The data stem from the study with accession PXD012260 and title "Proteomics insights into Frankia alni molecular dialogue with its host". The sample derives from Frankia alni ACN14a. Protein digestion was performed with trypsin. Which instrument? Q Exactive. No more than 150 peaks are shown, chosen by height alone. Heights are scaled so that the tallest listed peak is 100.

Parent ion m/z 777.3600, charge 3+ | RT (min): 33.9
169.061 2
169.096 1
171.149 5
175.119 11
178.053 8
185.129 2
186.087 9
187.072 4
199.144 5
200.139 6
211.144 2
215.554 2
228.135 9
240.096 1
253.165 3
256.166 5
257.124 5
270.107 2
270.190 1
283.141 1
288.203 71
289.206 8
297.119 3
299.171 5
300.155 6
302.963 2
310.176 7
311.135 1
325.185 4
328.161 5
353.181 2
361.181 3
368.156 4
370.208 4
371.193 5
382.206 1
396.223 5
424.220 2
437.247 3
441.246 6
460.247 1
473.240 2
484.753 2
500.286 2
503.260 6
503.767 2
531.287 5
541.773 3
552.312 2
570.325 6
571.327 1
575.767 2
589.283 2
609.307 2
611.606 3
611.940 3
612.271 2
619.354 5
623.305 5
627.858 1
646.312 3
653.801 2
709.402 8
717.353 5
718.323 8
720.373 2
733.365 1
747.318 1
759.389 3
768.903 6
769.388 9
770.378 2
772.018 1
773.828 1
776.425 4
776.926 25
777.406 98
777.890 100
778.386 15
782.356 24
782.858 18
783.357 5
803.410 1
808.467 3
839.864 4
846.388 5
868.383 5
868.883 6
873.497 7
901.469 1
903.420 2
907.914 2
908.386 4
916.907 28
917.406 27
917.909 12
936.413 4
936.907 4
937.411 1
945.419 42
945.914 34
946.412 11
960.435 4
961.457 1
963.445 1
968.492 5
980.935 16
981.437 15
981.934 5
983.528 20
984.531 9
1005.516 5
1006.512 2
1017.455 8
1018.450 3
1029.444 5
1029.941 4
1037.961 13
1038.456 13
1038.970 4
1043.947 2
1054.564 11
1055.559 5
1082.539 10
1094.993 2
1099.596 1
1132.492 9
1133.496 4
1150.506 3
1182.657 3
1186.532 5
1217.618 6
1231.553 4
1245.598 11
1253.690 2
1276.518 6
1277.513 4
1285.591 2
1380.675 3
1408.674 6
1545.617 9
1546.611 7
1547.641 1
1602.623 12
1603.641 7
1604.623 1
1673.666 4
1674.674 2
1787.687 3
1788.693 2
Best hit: AALNAGPGDGAEEGDERGYPDLR, 0.99
Formula: C96H148N30O38
Calculated mass: 2329.0571 Da
Intensity explained: 43%
Bonds covered: 15 of 22
Protein's organism: Frankia alni
Order taken from the database: A1-L3, G10-A11, G14-D15, E16-R17, G18-Y19, P20-D21
Peak identities: 288.203 y2, 945.419 y18^2, 945.914 y18^2 M+1, 916.907 y17^2, 917.406 y17^2 M+1, 782.356 y14^2, 782.858 y14^2 M+1, 980.935 y19^2, 981.437 y19^2 M+1, 1037.961 y20^2, 1038.456 y20^2 M+1, 917.909 y17^2 M+2, 175.119 y1, 946.412 y18^2 M+2, 228.135 internal LN, 186.087 internal NA, 289.206 y2 M+1, 718.323 y12^2, 200.139 internal LN-CO, 503.260 y8^2, 441.246 b5, 868.883 y16^2 M+1, 1005.516 y8, 783.357 y14^2 M+2, 868.383 y16^2, 299.171 internal ALN, 981.934 y19^2 M+2, 256.166 b3, 1029.444 y20-NH3^2, 839.864 y15^2, 1029.941 y20-NH3^2 M+1, 187.072 internal EG, 370.208 b4, 936.907 y18-H2O^2 M+1, 908.386 y17-NH3^2, 936.413 y18-H2O^2, 646.312 y5-NH3, 653.801 y11^2, 589.283 y10^2, 1006.512 y8 M+1, 907.914 y17-H2O^2, 353.181 b4-NH3, 500.286 y4, 720.373 y6, 424.220 b5-NH3, 169.061 internal EG-H2O, 185.129 internal AL, 270.107 internal PGD, 270.190 y2-H2O, 937.411 y18-H2O^2 M+2, 283.141 internal AGPG
Likely co-fragmented peptide: VVVDKENTTIVDGGGEADAVADR, charge 3, m/z 777.39; its peaks: 199.144 b2, 361.181 y3, 531.287 y5, 717.353 y7, 903.420 y9, 960.435 y10, 1017.455 y11, 1099.596 b10, 1132.492 y12, 1231.553 y13